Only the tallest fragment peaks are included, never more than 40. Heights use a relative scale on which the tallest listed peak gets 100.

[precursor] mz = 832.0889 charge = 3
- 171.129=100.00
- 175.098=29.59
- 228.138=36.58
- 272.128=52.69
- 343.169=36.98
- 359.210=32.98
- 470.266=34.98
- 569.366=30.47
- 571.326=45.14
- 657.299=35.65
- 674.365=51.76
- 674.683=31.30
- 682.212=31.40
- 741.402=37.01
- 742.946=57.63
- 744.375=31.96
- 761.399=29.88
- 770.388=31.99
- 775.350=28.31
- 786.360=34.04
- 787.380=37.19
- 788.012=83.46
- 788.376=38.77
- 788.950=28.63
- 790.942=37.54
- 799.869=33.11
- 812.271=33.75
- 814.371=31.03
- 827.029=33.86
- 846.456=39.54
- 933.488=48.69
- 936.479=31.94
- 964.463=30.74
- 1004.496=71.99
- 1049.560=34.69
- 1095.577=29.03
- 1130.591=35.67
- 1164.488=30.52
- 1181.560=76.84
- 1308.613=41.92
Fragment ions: [(674.365, "y6"), (846.456, "y8 +TA"), (933.488, "y9 +S"), (1308.613, "y13"), (569.366, "b6")]
Ranked matches:
- AVTALLDLQNFGSC(cam)ASTAGEELVK (60%)
- something unlisted (40%)

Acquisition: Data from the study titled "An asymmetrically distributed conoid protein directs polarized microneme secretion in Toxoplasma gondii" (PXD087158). The origin of the sample is Toxoplasma gondii ME49. The sample: extract: streptavidin enrichment of biotinylated proteins, in-gel tryptic digest. The protease used was trypsin.